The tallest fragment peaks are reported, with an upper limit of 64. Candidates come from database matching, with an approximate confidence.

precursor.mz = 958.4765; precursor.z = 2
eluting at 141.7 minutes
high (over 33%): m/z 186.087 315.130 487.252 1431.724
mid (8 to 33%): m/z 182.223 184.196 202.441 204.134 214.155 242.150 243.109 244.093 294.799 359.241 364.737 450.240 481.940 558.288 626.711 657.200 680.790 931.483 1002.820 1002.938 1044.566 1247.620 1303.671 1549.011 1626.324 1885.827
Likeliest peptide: NGAELGAMQISEQIDALR [probable, 90%]
PTMs: none
Molecular formula: C79H134N24O29S
Theoretical neutral mass: 1914.9469 Da
Error: -4.4 ppm
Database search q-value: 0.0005
Protein: ABC transporter, permease protein (CT0327, Q8KFJ9)
Protein positions: 107-124
Protein's organism: Chlorobaculum tepidum
Order taken from the database: N1-A3, E4-L5, G6-A7, M8-Q9, S11-D15, A16-R18
Fragment matches: y3 = 359.241; y8 = 931.483; y9 = 1044.566; y11 = 1303.671; y13 = 1431.724; b3 = 243.109; int LGA = 242.150

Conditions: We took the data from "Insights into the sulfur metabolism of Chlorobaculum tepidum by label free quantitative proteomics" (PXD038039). Taxon: Chlorobaculum tepidum TLS. Sample details: material: whole cell lysate; time: 40 hours post incubation. enzyme=trypsin. Precursors were fragmented using HCD.